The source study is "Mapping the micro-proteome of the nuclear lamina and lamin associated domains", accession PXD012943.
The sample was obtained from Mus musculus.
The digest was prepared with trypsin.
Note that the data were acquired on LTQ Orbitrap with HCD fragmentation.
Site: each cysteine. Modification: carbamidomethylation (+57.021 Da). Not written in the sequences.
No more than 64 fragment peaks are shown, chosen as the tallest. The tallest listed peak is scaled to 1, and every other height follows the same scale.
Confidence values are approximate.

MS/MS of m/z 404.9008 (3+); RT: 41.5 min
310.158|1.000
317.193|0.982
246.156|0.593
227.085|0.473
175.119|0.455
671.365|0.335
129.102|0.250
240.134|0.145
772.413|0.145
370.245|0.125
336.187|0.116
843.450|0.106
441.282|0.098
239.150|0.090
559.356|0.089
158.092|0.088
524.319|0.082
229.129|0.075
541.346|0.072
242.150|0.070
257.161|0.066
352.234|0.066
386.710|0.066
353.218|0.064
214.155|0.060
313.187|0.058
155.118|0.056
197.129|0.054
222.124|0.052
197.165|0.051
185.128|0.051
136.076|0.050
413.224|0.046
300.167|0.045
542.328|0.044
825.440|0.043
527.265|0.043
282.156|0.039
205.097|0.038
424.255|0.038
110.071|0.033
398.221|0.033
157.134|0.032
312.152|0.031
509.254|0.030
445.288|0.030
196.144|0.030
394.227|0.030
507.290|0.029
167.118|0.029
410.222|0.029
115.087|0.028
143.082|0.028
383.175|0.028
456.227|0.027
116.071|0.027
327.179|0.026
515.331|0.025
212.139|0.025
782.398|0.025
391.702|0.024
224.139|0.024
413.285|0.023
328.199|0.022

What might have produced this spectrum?
KQLATK(bio)AAR
Estimated confidence: 0.90

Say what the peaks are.
* 115.087 = AA-CO internal
* 143.082 = AA internal
* 157.134 = LA-CO internal
* 158.092 = y1-NH3
* 175.119 = y1
* 185.128 = LA internal
* 212.139 = b4-H2O^2
* 214.155 = QL-CO internal
* 229.129 = y2-NH3
* 239.150 = b2-H2O
* 240.134 = b2-NH3
* 242.150 = QL internal
* 246.156 = y2
* 257.161 = b2
* 300.167 = y3-NH3
* 313.187 = QLA internal
* 317.193 = y3
* 336.187 = y4^2
* 352.234 = b3-H2O
* 353.218 = b3-NH3
* 370.245 = b3
* 386.710 = y5^2
* 413.224 = y6-H2O^2
* 413.285 = a4
* 424.255 = b4-NH3
* 441.282 = b4
* 456.227 = TK(bio) internal
* 509.254 = ATK(bio)-H2O internal
* 524.319 = b5-H2O
* 527.265 = ATK(bio) internal
* 542.328 = b5
* 671.365 = y4
* 772.413 = y5
* 825.440 = y6-H2O
* 843.450 = y6

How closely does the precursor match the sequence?
Calculated m/z 404.9009 implies an error of -0.2 ppm.

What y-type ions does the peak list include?
y1, y2, y3, y4, y5 and y6.

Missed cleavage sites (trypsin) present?
The peptide has 1, after K1.